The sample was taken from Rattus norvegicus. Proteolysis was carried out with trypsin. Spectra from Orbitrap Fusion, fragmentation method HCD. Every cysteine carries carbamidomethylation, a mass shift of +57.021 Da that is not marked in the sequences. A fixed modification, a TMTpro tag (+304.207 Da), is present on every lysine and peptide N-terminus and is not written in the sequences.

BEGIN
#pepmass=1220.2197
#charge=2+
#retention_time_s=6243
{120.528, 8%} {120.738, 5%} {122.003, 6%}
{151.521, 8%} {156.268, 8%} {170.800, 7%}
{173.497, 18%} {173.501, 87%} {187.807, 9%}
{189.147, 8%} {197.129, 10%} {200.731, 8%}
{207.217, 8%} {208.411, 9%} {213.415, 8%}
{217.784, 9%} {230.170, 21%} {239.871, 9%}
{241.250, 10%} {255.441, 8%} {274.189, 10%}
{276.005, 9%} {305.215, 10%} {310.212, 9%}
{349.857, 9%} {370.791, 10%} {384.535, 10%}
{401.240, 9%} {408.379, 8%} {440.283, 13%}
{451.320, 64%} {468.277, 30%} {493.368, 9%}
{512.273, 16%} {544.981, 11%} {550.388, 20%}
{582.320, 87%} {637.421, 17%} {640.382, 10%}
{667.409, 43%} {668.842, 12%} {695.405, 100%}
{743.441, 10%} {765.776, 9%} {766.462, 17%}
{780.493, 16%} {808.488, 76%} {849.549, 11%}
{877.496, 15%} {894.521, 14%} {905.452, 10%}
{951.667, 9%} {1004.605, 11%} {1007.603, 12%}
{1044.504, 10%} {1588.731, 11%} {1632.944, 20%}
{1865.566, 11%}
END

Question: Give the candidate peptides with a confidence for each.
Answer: YNIIPVLSDILQESVK (99%)

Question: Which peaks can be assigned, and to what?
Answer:
* 451.320 = y1
* 550.388 = y2
* 637.421 = y3
* 766.462 = y4
* 894.521 = y5
* 1007.603 = y6
* 468.277 = b1
* 582.320 = b2
* 695.405 = b3
* 808.488 = b4
* 1004.605 = b6
* 877.496 = y5-NH3
* 440.283 = a1
* 667.409 = a3
* 780.493 = a4
* 197.129 = int PV
* 310.212 = int IPV
* 512.273 = int PVLSD
* 305.215 = intact tag

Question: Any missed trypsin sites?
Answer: No missed cleavages.

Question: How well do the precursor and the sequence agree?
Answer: Since the calculated m/z is 1220.2214, the error works out to -1.4 ppm.

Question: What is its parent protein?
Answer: V-type proton ATPase subunit H (Atp6v1h, A0A8I5ZWI2), residues 263 to 278.